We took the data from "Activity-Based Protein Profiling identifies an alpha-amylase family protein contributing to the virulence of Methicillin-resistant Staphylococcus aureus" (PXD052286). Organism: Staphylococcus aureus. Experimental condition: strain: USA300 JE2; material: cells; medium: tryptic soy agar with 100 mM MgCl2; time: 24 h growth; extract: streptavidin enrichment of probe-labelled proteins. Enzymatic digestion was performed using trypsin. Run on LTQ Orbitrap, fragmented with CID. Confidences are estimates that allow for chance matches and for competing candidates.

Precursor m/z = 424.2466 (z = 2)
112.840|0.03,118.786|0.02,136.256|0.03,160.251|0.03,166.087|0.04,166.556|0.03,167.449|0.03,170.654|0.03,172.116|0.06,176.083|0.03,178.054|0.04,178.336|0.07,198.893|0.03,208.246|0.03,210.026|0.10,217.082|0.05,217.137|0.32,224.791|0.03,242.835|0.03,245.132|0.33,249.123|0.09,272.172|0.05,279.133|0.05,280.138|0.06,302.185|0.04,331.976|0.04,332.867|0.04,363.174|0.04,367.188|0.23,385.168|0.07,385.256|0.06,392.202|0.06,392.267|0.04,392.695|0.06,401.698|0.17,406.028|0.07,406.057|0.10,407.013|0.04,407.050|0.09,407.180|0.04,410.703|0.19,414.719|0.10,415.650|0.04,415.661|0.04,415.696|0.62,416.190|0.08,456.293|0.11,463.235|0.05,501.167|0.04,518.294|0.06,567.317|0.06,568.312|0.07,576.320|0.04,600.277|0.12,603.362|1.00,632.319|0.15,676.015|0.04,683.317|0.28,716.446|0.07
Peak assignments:
272.172,y2
385.256,y3
456.293,y4
603.362,y5
302.185,y5++
716.446,y6
245.132,b2
392.202,b3
463.235,b4
576.320,b5
217.137,a2
Proposed peptide: MIFAIPR
P(correct): 99%
Other contenders: nothing close
Chemical formula: C40H66N10O8S | Theoretical neutral mass: 846.4786 Da | Precursor error: +0.1 ppm | Bond coverage: 5 of 6 | Protein: Aerobic glycerol-3-phosphate dehydrogenase (glpD, Q99UH2) | Position in protein: 280-286 | Taxon: Staphylococcus aureus